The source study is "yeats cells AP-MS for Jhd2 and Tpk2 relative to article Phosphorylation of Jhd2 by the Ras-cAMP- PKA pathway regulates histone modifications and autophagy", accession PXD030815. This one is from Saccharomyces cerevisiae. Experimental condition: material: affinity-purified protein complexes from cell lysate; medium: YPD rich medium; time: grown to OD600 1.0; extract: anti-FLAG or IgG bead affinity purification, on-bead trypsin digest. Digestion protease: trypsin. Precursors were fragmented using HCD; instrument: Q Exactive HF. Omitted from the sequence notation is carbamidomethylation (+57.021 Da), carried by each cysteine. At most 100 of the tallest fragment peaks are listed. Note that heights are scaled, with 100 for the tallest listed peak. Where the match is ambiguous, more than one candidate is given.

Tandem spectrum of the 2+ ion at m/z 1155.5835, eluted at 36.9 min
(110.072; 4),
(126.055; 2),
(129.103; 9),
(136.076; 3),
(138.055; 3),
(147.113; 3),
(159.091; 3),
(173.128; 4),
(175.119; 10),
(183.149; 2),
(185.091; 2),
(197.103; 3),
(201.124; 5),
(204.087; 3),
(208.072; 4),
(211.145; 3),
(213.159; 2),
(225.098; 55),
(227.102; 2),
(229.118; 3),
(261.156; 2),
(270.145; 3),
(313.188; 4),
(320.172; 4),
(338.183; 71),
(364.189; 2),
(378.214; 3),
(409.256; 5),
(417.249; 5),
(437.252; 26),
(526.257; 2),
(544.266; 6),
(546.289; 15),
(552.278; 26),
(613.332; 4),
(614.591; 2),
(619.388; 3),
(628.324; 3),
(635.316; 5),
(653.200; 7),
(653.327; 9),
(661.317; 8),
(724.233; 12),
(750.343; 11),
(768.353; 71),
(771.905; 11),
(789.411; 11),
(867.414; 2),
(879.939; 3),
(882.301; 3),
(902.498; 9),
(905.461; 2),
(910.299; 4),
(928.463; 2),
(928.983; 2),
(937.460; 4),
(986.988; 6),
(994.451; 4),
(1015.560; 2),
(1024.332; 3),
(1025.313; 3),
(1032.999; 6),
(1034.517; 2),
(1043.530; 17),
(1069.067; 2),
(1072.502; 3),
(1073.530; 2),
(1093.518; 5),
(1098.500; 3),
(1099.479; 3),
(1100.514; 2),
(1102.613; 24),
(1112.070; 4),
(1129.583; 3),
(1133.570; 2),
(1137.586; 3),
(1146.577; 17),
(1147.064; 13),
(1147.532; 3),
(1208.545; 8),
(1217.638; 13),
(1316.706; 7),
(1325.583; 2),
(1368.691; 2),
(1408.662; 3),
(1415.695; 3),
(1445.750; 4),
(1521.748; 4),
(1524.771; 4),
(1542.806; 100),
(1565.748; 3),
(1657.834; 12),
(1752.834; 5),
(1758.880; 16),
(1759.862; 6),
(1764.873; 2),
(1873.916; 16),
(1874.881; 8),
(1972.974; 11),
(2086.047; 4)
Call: SHLVDTDPEVDSIIKDEIER [highly likely]
Mods: none
Molecular formula: C98H160N26O38
Error: +6.0 ppm
Intensity explained: 78%
Cleavages seen: 17 of 19
Protein's organism: Saccharomyces cerevisiae
Measured neutral mass: 2309.152 Da
Cleavage: one end was not made by the enzyme
Order not fixed by the main ion series: S12-I13, I18-E19
Interpreted peaks:
y1: 175.119
y3: 417.249
y4: 546.289
y5: 661.317
y6: 789.411
y7: 902.498
y9: 1102.613
y10: 1217.638
y11: 1316.706
y12: 1445.750
y13: 1542.806
y13++: 771.905
y14: 1657.834
y15: 1758.880
y15++: 879.939
y16: 1873.916
y16++: 937.460
y17: 1972.974
y17++: 986.988
y18: 2086.047
y18++: 1043.530
y19++: 1112.070
b2: 225.098
b3: 338.183
b4: 437.252
b5: 552.278
b6: 653.327
b7: 768.353
b9: 994.451
b10: 1093.518
b11: 1208.545
b13: 1408.662
b14: 1521.748
b16: 1764.873
b3-H2O: 320.172
b6-H2O: 635.316
b7-H2O: 750.343
a2: 197.103
a4: 409.256
precursor-H2O++: 1146.577
precursor-NH3++: 1147.064
int SI-CO: 173.128
int SI: 201.124
int LV: 213.159
int PE: 227.102
int EV: 229.118
imm(H): 110.072